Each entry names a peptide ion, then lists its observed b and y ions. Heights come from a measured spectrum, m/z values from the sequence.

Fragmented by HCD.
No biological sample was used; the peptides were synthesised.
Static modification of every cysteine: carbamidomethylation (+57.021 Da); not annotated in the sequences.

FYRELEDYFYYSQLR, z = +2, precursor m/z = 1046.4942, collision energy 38
mz=175.119 int=61 y1+
mz=288.203 int=10 y2+
mz=311.139 int=26 b2+
mz=416.262 int=7 y3+
mz=467.240 int=24 b3+
mz=477.222 int=4 b7++
mz=503.294 int=15 y4+
mz=558.753 int=5 b8++
mz=596.283 int=11 b4+
mz=632.288 int=4 b9++
mz=666.357 int=16 y5+
mz=709.367 int=5 b5+
mz=829.420 int=19 y6+
mz=838.409 int=19 b6+
mz=891.428 int=5 y13++
mz=953.436 int=100 b7+
mz=972.960 int=5 y14++
mz=976.489 int=20 y7+
mz=1116.500 int=22 b8+
mz=1139.552 int=84 y8+
mz=1254.579 int=24 y9+
mz=1263.568 int=28 b9+
mz=1383.622 int=21 y10+
mz=1426.631 int=14 b10+
mz=1496.706 int=14 y11+
mz=1589.695 int=3 b11+
mz=1625.748 int=7 y12+
mz=1676.727 int=1 b12+

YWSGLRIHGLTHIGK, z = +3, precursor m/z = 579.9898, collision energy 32
mz=147.113 int=4 y1+
mz=204.134 int=9 y2+
mz=317.218 int=9 y3+
mz=350.150 int=10 b2+
mz=454.277 int=3 y4+
mz=555.325 int=2 y5+
mz=651.394 int=14 y12++
mz=694.910 int=100 y13++
mz=711.375 int=2 b12++
mz=725.430 int=5 y7+
mz=787.949 int=27 y14++

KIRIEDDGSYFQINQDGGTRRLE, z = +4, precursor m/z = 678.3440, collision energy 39
mz=148.060 int=64 y1+
mz=242.186 int=7 b2+
mz=261.145 int=7 y2+
mz=394.722 int=100 y7++
mz=417.246 int=13 y3+
mz=507.764 int=21 b9++
mz=516.265 int=9 y9++
mz=573.286 int=29 y10++
mz=629.829 int=53 y11++
mz=693.858 int=39 y12++
mz=755.441 int=16 b6+
mz=767.392 int=40 y13++
mz=788.437 int=21 y7+
mz=848.924 int=17 y14++
mz=870.468 int=15 b7+
mz=927.489 int=18 b8+
mz=1014.521 int=17 b9+

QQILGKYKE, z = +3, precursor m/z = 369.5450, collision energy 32
mz=148.060 int=34 y1+
mz=257.124 int=9 b2+
mz=276.155 int=48 y2+
mz=284.160 int=7 y4++
mz=312.671 int=47 y5++
mz=369.213 int=53 y6++
mz=370.208 int=7 b3+
mz=425.755 int=3 y7++
mz=439.219 int=55 y3+
mz=480.287 int=9 b8++
mz=567.314 int=18 y4+
mz=624.335 int=100 y5+
mz=737.419 int=32 y6+
mz=850.503 int=2 y7+